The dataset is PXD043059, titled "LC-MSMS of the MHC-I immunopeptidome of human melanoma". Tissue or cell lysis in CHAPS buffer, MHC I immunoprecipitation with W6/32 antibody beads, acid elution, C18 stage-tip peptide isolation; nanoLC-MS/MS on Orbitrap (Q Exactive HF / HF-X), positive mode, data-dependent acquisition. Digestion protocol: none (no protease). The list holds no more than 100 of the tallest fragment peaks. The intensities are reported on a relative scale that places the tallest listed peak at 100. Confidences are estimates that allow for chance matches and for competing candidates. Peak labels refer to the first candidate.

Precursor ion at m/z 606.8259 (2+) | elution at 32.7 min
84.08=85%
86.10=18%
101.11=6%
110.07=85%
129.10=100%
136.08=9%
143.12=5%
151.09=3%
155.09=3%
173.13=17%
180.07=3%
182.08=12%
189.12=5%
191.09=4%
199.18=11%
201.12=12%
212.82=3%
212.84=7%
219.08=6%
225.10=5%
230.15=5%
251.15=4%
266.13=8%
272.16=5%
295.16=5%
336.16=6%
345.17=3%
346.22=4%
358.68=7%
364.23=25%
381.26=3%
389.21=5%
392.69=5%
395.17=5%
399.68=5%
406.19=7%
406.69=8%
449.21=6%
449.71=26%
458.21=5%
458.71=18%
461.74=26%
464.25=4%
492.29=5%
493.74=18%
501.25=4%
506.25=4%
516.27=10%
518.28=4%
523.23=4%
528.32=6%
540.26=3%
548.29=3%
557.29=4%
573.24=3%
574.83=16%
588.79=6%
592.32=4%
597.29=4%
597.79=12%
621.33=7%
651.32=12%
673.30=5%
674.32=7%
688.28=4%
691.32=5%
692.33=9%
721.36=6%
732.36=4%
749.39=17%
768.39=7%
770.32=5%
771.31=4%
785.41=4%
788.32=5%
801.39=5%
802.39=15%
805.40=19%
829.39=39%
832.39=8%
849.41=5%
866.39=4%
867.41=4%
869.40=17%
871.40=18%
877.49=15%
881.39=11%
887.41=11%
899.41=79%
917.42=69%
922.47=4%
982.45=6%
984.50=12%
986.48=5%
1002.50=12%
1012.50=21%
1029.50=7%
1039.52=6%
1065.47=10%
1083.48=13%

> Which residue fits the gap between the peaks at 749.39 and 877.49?
A residue mass of 128.09, that of lysine (K), matches the observed gap of 128.10.

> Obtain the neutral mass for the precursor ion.
That works out to 1211.637 Da: (m/z − 1.00728) × 2.

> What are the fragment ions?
{"y(2) +AV": 189.12, "y(3) +M[Oxidation]": 336.16, "y(4) +K": 464.25, "y(6) +GA": 592.32, "y(7) +E": 721.36, "y(8) +Q": 849.41, "y(9) +H": 986.48, "y(9) 2+": 493.74, "b(3) +LLH": 364.23, "b(4) +Q": 492.29, "b(5) +E": 621.33, "b(7) +GA": 749.39, "b(8) +K": 877.49, "b(10) 2+ +M[Oxidation]A": 548.29, "y(3)-CH4SO": 272.16, "y(6)-CH4SO": 528.32, "y(8)-NH3": 832.39, "y(9)-CH4SO": 922.47, "y(9)-CH4SO 2+": 461.74, "b(3)-H2O": 346.22, "b(7)-NH3": 732.36, "a(2)": 199.18, "parent-CH4SO 2+": 574.83, "HQE internal": 395.17, "imm(K-NH3)": 84.08, "imm(L/I)": 86.10, "imm(K)": 101.11, "imm(H)": 110.07}

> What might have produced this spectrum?
LLHQEGAKM[Oxidation]AV, almost certain

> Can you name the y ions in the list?
y2, y3, y4, y6, y7, y8 and y9.